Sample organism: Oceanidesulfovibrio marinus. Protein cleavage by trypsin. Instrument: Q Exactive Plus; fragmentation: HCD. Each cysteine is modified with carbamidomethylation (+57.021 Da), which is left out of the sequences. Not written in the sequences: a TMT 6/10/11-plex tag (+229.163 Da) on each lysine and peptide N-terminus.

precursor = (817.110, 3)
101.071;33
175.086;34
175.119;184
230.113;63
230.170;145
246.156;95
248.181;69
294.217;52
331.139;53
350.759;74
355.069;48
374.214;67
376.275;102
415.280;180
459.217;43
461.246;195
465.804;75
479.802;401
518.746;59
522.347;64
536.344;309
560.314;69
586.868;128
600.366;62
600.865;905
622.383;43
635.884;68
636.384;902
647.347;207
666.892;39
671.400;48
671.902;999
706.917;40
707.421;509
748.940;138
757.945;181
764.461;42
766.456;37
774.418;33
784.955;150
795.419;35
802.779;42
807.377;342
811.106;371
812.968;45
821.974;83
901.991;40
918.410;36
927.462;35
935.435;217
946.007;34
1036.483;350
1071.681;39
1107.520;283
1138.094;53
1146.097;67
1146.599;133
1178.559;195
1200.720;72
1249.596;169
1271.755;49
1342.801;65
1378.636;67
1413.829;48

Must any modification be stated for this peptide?
No, there is none to report.

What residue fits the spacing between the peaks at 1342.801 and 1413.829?
They sit 71.028 apart, and that matches alanine (A) (residue mass 71.037).

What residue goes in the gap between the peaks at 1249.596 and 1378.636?
Observed 129.040, residue mass 129.043, matched to glutamate (E).

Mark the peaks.
- y1+, 175.12
- y2+, 246.16
- y3+, 374.21
- y4+, 461.25
- y5+, 560.31
- y6+, 647.35
- y7+, 807.38
- y8+, 935.44
- y9+, 1036.48
- y9++, 518.75
- y10+, 1107.52
- y11+, 1178.56
- y12+, 1249.60
- y13+, 1378.64
- b1++, 294.22
- b2++, 350.76
- b3++, 415.28
- b4++, 479.80
- b5+, 1071.68
- b5++, 536.34
- b6+, 1200.72
- b6++, 600.87
- b7+, 1271.76
- b7++, 636.38
- b8+, 1342.80
- b8++, 671.90
- b9+, 1413.83
- b9++, 707.42
- b10++, 757.95
- b11++, 821.97
- b12++, 901.99
- b17++, 1138.09
- y8-NH3+, 918.41
- y8-H2O++, 459.22
- b10-H2O++, 748.94
- b11-H2O++, 812.97
- p-H2O+++, 811.11
- TQ internal, 230.11
- Q immonium, 101.07
- whole tag, 230.17

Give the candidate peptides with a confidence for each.
KLEELEAAATQCSVSQAR, probability 0.99